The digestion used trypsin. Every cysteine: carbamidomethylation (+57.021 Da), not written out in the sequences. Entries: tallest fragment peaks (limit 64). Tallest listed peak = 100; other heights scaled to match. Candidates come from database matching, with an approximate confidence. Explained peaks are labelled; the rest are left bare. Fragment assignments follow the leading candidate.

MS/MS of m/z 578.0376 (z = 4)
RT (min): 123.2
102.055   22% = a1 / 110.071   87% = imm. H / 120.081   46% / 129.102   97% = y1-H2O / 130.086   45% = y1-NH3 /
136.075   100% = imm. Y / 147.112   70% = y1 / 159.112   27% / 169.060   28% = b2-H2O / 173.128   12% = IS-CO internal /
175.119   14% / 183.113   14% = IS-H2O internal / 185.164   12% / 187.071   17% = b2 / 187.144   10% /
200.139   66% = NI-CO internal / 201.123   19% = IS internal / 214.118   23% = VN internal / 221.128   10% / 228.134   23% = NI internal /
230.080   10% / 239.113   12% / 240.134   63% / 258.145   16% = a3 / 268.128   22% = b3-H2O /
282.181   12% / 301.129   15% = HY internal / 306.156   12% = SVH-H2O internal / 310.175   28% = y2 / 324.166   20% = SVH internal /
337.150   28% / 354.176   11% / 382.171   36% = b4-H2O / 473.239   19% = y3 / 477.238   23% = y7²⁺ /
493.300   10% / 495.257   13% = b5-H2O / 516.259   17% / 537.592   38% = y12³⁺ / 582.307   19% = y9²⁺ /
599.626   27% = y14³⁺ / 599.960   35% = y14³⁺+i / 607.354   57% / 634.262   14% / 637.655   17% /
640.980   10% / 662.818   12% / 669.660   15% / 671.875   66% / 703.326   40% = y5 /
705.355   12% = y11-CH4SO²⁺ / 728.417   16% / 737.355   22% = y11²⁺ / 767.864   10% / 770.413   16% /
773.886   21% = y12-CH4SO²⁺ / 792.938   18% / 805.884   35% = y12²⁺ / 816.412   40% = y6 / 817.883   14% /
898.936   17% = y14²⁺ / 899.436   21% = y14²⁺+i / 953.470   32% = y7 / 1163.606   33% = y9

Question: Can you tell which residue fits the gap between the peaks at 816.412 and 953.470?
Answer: Gap: 137.058 | Match: histidine (H) | Residue mass: 137.059

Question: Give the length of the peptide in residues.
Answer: It has 19 residues.

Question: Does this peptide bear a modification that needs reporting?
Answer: Yes, the following: oxidation on M10.

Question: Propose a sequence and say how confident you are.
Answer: EGVNISVHYM[Oxidation]PLHLTEYYK - 99%

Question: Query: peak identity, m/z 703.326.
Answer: It is y5 at m/z 703.326: the last 5 residues (TEYYK), charge 1+.

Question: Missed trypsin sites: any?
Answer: No missed sites.

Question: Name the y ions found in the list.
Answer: y1, y2, y3, y5, y6, y7, y9, y11, y12 and y14.